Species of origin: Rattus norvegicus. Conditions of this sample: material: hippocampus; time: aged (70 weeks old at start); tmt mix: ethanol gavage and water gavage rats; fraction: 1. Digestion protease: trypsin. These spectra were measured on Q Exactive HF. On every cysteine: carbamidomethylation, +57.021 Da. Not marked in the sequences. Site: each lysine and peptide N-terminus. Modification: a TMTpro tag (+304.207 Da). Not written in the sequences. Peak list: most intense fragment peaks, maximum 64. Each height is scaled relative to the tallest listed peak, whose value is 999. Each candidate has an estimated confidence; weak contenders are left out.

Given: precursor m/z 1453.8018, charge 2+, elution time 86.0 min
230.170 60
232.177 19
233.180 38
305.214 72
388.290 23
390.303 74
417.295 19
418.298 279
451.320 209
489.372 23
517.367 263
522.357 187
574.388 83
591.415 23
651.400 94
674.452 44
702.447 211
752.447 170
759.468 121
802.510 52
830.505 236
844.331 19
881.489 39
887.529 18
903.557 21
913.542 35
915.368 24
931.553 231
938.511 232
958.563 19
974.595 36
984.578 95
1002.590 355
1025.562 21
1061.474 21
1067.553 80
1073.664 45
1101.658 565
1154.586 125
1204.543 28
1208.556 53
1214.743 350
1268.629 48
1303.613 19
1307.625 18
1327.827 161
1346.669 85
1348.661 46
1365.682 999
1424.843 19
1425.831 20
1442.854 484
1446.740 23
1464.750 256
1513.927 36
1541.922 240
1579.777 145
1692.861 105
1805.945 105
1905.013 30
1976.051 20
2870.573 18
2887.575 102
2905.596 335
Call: LVGQGATAVLLDVPNSEGETEAK (confident, 99%)
Formula: C114[13C]14H214N28[15N]4O43
Precursor mass error: -0.1 ppm
Explained intensity: 88%
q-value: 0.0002
Protein's organism: Rattus norvegicus
Order taken from the database: none
Explained peaks:
451.320 → y1
522.357 → y2
651.400 → y3
752.447 → y4
881.489 → y5
938.511 → y6
1067.553 → y7
1154.586 → y8
1268.629 → y9
1365.682 → y10
1464.750 → y11
1579.777 → y12
1692.861 → y13
1805.945 → y14
1905.013 → y15
1976.051 → y16
418.298 → b1
517.367 → b2
574.388 → b3
702.447 → b4
759.468 → b5
830.505 → b6
931.553 → b7
1002.590 → b8
1101.658 → b9
1214.743 → b10
1327.827 → b11
1442.854 → b12
1541.922 → b13
1348.661 → y10-17
1446.740 → y11-18
913.542 → b7-18
984.578 → b8-18
1424.843 → b12-18
1425.831 → b12-17
390.303 → a1
489.372 → a2
674.452 → a4
802.510 → a6
903.557 → a7
974.595 → a8
1073.664 → a9
1513.927 → a13
305.214 → tag ion